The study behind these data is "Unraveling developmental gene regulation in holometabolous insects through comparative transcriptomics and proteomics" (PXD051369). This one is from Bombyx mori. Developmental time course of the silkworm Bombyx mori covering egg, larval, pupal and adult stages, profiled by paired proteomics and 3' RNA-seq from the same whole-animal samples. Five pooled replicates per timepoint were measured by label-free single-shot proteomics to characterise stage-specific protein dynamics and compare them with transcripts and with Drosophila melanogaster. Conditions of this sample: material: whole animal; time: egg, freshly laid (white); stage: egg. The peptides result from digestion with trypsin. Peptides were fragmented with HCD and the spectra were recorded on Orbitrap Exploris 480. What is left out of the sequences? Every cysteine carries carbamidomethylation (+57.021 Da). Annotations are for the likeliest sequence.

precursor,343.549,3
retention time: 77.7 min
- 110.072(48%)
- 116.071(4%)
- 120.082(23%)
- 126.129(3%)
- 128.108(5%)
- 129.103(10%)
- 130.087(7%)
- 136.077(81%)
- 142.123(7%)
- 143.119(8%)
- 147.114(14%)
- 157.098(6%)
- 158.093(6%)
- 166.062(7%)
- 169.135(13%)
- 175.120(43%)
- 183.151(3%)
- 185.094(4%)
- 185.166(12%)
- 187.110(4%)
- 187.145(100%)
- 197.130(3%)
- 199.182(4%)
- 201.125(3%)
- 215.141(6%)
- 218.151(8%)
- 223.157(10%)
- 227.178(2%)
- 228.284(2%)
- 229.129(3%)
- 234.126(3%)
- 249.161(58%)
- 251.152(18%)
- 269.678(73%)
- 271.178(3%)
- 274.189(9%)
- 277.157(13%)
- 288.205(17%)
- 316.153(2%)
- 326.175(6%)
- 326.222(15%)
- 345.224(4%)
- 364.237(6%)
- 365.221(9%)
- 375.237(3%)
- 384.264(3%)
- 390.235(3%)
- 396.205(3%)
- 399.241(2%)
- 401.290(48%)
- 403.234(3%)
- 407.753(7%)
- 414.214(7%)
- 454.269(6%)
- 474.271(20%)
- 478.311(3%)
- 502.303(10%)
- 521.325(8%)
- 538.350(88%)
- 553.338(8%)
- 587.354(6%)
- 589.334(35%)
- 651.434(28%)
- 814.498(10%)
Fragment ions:
175.120	y1
288.205	y2
401.290	y3
538.350	y4
269.678	y4(2+)
651.434	y5
326.222	y5(2+)
814.498	y6
407.753	y6(2+)
215.141	b2
158.093	y1-NH3
271.178	y2-NH3
384.264	y3-NH3
521.325	y4-NH3
399.241	y6-NH3(2+)
197.130	b2-H2O
187.145	a2
199.182	internal LI-CO
223.157	internal IH-CO
227.178	internal LI
249.161	internal LY-CO
251.152	internal IH
277.157	internal LY
364.237	internal IHL
414.214	internal YIH
110.072	immonium H
136.077	immonium Y
Potential peptides: {"TLYIHLIR": "99%"}
Mods: none
Formula: C49H81N13O11
Calculated mass: 1027.6179 Da
Bond coverage: 6 of 7
Source protein: phosphoinositide 5-phosphatase (A0A8R2HQL2)
Position in protein: 167-174
Protein's organism: Bombyx mori
Neutral mass: 1027.625 Da
Order not fixed by the main ion series: T1-L2